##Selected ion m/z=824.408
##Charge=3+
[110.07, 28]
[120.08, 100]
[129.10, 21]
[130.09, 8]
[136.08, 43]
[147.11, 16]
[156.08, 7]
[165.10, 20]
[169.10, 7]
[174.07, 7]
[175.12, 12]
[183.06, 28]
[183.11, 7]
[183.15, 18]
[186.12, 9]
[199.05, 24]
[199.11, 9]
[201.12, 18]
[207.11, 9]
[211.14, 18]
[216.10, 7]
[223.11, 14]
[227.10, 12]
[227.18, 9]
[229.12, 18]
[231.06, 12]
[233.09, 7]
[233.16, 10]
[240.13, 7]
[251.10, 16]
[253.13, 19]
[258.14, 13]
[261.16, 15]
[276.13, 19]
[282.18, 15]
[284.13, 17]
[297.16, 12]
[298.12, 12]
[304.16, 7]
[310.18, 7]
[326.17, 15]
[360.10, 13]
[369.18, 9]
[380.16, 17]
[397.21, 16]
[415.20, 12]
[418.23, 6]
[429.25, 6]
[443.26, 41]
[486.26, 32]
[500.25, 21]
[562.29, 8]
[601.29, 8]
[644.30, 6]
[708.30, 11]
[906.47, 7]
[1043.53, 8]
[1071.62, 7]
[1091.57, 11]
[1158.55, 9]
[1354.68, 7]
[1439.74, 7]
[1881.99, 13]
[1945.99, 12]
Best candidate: YSFQPLAFVM[Oxidation]LDHTYAQPAQK (90%)
Mods: oxidation on M10 | Elemental formula: C115H167N27O32S | Calculated monoisotopic mass: 2470.1991 Da | Backbone bonds with an ion: 7 of 20 | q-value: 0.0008
Peaks accounted for: 110.07 [immonium H]; 120.08 [immonium F]; 129.10 [y1-H2O]; 130.09 [y1-NH3]; 136.08 [immonium Y]; 147.11 [y1]; 223.11 [a2]; 233.09 [b2-H2O]; 251.10 [b2]; 258.14 [y2-NH3]; 282.18 [internal PLA]; 297.16 [internal AQP]; 380.16 [b3-H2O]; 429.25 [internal PLAF]; 443.26 [y4]; 906.47 [y8]; 1043.53 [y9]; 1158.55 [y10]; 1354.68 [y12-CH4SO]; 1881.99 [y17-CH4SO]; 1945.99 [y17]

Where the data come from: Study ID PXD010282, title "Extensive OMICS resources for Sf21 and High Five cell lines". The study's record names Spodoptera frugiperda and Trichoplusia ni. Digestion was done with trypsin. Where isotope peaks gave a fragment's charge, it was converted to its singly charged m/z.